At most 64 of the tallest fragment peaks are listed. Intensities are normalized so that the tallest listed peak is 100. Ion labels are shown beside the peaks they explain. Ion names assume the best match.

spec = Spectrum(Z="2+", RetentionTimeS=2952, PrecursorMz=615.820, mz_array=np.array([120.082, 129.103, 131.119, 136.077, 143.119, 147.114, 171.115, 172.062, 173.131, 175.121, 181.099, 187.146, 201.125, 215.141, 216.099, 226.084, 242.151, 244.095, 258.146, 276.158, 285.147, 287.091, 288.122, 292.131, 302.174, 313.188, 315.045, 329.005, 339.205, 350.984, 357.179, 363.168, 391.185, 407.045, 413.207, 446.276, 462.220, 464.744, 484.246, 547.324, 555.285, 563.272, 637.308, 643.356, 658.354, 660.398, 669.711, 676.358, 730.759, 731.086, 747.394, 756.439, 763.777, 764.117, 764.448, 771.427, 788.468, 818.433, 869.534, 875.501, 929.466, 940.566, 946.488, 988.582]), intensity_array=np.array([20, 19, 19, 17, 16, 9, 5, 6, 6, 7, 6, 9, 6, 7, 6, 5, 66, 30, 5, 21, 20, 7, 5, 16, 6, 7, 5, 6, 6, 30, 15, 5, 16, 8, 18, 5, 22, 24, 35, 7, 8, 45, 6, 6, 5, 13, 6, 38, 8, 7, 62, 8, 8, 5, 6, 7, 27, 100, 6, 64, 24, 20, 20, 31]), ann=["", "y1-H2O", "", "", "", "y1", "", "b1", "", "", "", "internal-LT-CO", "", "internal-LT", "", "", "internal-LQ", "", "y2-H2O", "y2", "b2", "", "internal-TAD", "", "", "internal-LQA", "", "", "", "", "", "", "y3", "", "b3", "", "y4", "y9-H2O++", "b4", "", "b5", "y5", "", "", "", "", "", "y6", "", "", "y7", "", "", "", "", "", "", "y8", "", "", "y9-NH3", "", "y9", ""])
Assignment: [Acetyl]-ELQAALTADEK
Match confidence: 99%
PTMs: acetylation on the N-terminus
Molecular formula: C52H87N13O21
Calculated monoisotopic mass: 1229.6139 Da
Source protein: Dynein axonemal assembly factor 19 (DNAAF19, Q8IW40)
Location: 15-25
Species: Homo sapiens
Measured neutral mass: 1229.625 Da

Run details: Source organism: Homo sapiens. Proteolysis: trypsin. Precursor fragmentation: HCD.